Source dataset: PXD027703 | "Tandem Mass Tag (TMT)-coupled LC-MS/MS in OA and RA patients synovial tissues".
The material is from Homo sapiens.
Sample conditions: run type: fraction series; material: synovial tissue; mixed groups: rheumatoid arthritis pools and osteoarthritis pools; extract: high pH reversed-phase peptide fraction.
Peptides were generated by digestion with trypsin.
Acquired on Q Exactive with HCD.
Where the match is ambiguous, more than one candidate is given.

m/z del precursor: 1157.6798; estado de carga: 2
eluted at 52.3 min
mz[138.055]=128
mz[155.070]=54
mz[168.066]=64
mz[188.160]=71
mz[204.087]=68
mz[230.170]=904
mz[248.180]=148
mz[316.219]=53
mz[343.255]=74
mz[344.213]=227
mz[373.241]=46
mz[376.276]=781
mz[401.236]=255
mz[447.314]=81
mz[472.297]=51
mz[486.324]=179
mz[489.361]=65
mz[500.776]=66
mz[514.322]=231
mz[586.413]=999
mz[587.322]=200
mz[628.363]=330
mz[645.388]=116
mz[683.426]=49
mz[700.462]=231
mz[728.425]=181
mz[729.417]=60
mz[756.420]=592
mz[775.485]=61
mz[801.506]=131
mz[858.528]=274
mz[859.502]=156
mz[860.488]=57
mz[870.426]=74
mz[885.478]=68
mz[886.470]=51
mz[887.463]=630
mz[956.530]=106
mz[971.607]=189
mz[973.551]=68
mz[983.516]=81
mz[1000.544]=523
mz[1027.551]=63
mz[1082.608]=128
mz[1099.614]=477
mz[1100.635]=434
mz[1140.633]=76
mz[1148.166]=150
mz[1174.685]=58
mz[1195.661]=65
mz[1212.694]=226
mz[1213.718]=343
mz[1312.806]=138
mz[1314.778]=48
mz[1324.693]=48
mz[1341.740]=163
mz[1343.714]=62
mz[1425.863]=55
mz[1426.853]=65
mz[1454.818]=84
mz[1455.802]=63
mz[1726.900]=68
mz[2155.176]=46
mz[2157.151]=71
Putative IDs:
  [TMT6plex]-LEDIANAALAASAVTQVAK[TMT6plex] (confidence 90%)
PTMs: a TMT 6/10/11-plex tag on the N-terminus and a TMT 6/10/11-plex tag on K19; Molecular formula: C96[13C]8H178N24[15N]2O32; Precursor mass error: +6.1 ppm; Matched intensity: 22%; Backbone bonds with an ion: 10 of 18; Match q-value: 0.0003; Protein: Sec1 family domain-containing protein 1 (SCFD1, Q8WVM8); Organism: Homo sapiens
Peak annotations:
y1: 376.276
y2: 447.314
y5: 775.485
y10: 1174.685
b1: 343.255
b2: 472.297
b3: 587.322
b6: 885.478
b7: 956.530
b8: 1027.551
b9: 1140.633
cleaved tag: 230.170